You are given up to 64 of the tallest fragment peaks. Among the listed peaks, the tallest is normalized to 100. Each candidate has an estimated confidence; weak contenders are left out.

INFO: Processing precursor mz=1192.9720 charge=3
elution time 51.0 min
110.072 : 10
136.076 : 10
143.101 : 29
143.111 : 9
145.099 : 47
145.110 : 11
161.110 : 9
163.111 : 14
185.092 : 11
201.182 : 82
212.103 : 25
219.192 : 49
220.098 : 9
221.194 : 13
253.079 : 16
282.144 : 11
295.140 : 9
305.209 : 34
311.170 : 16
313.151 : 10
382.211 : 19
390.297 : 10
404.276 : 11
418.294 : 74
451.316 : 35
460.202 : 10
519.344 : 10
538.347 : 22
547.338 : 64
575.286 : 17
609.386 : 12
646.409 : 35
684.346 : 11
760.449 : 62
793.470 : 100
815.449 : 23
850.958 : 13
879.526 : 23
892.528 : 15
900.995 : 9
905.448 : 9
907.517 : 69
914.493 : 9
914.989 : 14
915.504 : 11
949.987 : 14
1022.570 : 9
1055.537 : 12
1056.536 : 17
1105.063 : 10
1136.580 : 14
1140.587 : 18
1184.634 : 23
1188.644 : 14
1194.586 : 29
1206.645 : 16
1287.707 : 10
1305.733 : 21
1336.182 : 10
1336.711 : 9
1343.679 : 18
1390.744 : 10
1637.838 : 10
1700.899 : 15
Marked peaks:
451.316 → y1 +K[iTRAQ8plex]
538.347 → y2 +S
609.386 → y3 +A
793.470 → y5 +PS
892.528 → y6 +V
1390.744 → y10
1700.899 → y13 +PNV
850.958 → y13++
1136.580 → y19++
418.294 → b1 +[iTRAQ8plex]-L
547.338 → b2 +E
646.409 → b3 +V
760.449 → b4 +N
907.517 → b5 +F
1305.733 → b9
1188.644 → b8-H2O
1287.707 → b9-H2O
390.297 → a1
519.344 → a2
879.526 → a5
185.092 → PS internal
212.103 → PN internal
295.140 → PSQ-H2O internal
311.170 → PNV internal
313.151 → PSQ internal
136.076 → Imm-Y
305.209 → intact tag
Match: [iTRAQ8plex]-LEVNFPTTVPSQSTAPNVAIYEVPSASK[iTRAQ8plex], carrying a sodium ion in place of a proton (+21.982 Da) at an undetermined site [90%]

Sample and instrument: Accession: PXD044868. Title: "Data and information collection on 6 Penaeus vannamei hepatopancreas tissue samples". The specimen is from Penaeus vannamei. The sample: material: hepatopancreas; treatment: white spot syndrome virus infection; time: 12 h post infection. Peptides were generated by digestion with trypsin. The data come from Q Exactive HF.